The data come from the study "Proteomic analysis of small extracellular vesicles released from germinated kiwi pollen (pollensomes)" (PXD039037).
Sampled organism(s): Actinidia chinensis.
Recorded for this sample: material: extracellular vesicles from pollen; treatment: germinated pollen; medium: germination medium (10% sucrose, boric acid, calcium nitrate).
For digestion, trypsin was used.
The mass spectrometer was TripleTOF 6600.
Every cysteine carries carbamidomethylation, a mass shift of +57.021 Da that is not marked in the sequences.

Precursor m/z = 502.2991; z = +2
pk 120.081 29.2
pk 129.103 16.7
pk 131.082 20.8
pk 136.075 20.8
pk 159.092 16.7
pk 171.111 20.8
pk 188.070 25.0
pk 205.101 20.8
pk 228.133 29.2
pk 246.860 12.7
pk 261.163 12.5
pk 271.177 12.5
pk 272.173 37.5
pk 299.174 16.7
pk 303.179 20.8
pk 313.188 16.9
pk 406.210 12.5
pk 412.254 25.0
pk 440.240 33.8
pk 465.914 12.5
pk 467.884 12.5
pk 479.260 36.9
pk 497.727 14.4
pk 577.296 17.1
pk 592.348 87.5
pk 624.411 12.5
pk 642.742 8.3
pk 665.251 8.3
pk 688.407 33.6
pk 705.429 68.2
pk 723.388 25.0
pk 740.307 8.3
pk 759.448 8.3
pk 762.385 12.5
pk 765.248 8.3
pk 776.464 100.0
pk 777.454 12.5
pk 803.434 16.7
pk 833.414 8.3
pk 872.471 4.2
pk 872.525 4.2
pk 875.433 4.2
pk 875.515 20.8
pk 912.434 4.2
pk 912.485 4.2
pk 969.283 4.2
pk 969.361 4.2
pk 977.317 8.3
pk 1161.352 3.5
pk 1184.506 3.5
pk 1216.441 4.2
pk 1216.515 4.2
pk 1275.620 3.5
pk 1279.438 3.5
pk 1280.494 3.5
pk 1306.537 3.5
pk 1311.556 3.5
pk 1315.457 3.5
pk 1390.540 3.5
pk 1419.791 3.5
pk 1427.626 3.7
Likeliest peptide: GAVALIFANK
Match probability: 90%
Mods: none; Error: -2.6 ppm; Explained intensity: 48%; Measured neutral mass: 1002.584 Da; Order not shown by the fragments: G1-V3, F7-K10
Assignments: 120.081 imm F, 129.103 y1-H2O, 171.111 internal AV, 228.133 b3, 271.177 a4, 299.174 b4, 412.254 b5, 479.260 y4, 592.348 y5, 688.407 y6-NH3, 705.429 y6, 759.448 y7-NH3, 776.464 y7